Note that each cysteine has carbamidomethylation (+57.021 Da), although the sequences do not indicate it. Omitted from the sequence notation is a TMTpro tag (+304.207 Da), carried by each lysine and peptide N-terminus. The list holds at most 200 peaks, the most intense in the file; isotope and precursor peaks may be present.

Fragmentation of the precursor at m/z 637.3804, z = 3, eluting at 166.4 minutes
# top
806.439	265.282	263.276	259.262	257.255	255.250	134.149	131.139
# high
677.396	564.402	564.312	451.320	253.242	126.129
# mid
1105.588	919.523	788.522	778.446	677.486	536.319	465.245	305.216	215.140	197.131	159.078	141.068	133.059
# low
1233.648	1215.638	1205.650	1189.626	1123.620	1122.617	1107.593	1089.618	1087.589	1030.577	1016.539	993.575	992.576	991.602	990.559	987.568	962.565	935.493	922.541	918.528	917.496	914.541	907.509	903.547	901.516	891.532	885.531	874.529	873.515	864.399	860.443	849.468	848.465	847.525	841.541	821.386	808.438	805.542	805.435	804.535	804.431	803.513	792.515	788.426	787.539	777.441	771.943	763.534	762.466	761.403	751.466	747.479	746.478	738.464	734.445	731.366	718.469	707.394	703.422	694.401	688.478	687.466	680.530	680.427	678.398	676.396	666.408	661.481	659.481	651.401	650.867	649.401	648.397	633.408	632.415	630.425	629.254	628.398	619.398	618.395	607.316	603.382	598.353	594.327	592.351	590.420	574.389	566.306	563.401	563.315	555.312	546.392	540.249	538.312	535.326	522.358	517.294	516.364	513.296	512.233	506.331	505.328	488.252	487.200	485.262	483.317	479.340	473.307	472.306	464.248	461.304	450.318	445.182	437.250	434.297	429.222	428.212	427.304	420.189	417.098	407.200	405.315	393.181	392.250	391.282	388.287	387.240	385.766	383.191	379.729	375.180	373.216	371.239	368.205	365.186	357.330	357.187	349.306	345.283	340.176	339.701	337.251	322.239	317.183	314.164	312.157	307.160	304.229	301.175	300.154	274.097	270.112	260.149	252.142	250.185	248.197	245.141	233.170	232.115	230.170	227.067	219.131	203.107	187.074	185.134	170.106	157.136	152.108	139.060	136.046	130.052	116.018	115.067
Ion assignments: y1 +K = 451.320, y2 +L = 564.402, y3 +I = 677.486, y4 +Q = 805.542, y6 +AD = 991.602, b1 +C = 465.245, b2 +V = 564.312, b3 +L = 677.396, b4 +E = 806.439, b5 +L = 919.523, b6 +A = 990.559, b7 +D = 1105.588, b8 +Q = 1233.648, y1-NH3 = 434.297, y2-H2O = 546.392, y4-H2O = 787.539, y4-NH3 = 788.522, y5-NH3 = 903.547, b4-H2O = 788.426, b5-H2O = 901.516, b8-H2O = 1215.638, a1 = 437.250, a2 = 536.319, a3 = 649.401, a4 = 778.446, a5 = 891.532, a6 = 962.565, a8 = 1205.650, int. LAD = 300.154, int. LADQ = 428.212, cleaved tag = 305.216, reporter ion = 126.129, reporter ion = 131.139, reporter ion = 134.149, b3 iso1 = 678.398
Match: CVLELADQILK
Assignment confidence: confident, 99%
PTMs: only the fixed ones; Explained intensity: 49%; Bond coverage: 10 of 10; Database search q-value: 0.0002; Protein: Intercellular adhesion molecule 1 (ICAM1, Q9ERF7); Organism: Cricetulus griseus; Neutral mass: 1909.119 Da; Order not fixed by the main ion series: none

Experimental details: The sample was sourced from Cricetulus griseus. Proteins were digested with trypsin. MS used: timsTOF Pro.